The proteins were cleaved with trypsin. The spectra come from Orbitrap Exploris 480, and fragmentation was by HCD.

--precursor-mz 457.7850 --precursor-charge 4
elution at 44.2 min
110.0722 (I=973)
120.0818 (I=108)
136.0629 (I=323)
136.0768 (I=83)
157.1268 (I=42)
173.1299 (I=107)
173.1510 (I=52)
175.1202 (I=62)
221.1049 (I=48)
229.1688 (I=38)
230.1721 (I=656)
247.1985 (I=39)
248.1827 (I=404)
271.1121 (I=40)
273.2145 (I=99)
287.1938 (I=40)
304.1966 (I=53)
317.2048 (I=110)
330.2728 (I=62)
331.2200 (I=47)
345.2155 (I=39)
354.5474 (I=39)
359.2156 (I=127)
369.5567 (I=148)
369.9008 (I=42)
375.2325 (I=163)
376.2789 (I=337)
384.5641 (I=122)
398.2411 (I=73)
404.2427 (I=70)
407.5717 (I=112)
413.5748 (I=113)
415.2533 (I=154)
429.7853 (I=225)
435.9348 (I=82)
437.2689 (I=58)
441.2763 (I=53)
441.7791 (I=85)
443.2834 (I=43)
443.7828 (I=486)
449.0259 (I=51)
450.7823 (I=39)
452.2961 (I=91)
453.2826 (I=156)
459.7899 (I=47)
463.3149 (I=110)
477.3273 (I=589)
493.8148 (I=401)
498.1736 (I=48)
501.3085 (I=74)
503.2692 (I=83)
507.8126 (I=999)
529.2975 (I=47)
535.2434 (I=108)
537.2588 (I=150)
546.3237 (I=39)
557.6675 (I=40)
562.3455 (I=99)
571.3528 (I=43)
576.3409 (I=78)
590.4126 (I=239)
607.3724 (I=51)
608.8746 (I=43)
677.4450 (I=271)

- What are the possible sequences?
  1. (+229.16)-GQNK(+229.16)QHSITK(+229.16): 99%

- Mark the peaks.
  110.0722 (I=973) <imm H>
120.0818 (I=108) <?>
136.0629 (I=323) <?>
136.0768 (I=83) <?>
157.1268 (I=42) <?>
173.1299 (I=107) <?>
173.1510 (I=52) <?>
175.1202 (I=62) <?>
221.1049 (I=48) <?>
229.1688 (I=38) <?>
230.1721 (I=656) <cleaved tag>
247.1985 (I=39) <?>
248.1827 (I=404) <?>
271.1121 (I=40) <?>
273.2145 (I=99) <?>
287.1938 (I=40) <b1+>
304.1966 (I=53) <?>
317.2048 (I=110) <?>
330.2728 (I=62) <?>
331.2200 (I=47) <?>
345.2155 (I=39) <?>
354.5474 (I=39) <?>
359.2156 (I=127) <?>
369.5567 (I=148) <?>
369.9008 (I=42) <?>
375.2325 (I=163) <?>
376.2789 (I=337) <y1+>
384.5641 (I=122) <b6+++>
398.2411 (I=73) <?>
404.2427 (I=70) <?>
407.5717 (I=112) <?>
413.5748 (I=113) <b7+++>
415.2533 (I=154) <b2+>
429.7853 (I=225) <?>
435.9348 (I=82) <?>
437.2689 (I=58) <?>
441.2763 (I=53) <?>
441.7791 (I=85) <?>
443.2834 (I=43) <?>
443.7828 (I=486) <b4++>
449.0259 (I=51) <?>
450.7823 (I=39) <?>
452.2961 (I=91) <?>
453.2826 (I=156) <precursor-H2O++++>
459.7899 (I=47) <?>
463.3149 (I=110) <?>
477.3273 (I=589) <y2+>
493.8148 (I=401) <?>
498.1736 (I=48) <?>
501.3085 (I=74) <?>
503.2692 (I=83) <?>
507.8126 (I=999) <b5++>
529.2975 (I=47) <b3+>
535.2434 (I=108) <?>
537.2588 (I=150) <?>
546.3237 (I=39) <?>
557.6675 (I=40) <?>
562.3455 (I=99) <?>
571.3528 (I=43) <?>
576.3409 (I=78) <b6++>
590.4126 (I=239) <y3+>
607.3724 (I=51) <?>
608.8746 (I=43) <?>
677.4450 (I=271) <y4+>

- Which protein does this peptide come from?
  Endothelial differentiation-related factor 1 (EDF1, O60869), residues 47 to 56.

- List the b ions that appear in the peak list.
  b1, b2, b3, b4, b5, b6 and b7.